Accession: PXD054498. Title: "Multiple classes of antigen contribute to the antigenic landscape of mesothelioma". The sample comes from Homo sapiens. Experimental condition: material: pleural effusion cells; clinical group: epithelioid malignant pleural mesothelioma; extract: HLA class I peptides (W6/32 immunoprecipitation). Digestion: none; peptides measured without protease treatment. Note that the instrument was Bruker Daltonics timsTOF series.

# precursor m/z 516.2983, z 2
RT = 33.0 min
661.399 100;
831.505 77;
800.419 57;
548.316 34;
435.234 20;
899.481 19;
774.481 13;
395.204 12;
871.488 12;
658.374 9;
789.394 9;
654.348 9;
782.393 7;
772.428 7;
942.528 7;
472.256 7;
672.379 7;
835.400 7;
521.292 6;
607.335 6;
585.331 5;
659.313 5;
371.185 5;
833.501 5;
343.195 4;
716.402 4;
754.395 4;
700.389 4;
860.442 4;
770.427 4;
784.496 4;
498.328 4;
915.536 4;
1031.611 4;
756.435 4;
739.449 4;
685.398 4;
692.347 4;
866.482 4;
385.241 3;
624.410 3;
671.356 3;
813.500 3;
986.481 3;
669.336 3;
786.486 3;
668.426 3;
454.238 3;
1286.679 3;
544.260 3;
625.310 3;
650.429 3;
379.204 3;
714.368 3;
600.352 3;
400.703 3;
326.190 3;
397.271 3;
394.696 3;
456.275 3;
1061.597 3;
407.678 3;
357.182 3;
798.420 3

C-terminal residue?
Y (tyrosine).

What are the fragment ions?
343.195 is a_4, 371.185 is b_4, 435.234 is y_3, 548.316 is y_4, 661.399 is y_5, 774.481 is y_6, 831.505 is y_7, 942.528 is y_8-H2O

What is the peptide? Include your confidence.
AEGILLPRY (0.99)

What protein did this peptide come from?
Inositol hexakisphosphate and diphosphoinositol-pentakisphosphate kinase 2 (PPIP5K2, O43314), residues 143 to 151.

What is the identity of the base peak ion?
The ion y_5 accounts for m/z 661.399: the last 5 residues (LLPRY), charge 1+.

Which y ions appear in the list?
y3, y4, y5, y6 and y7.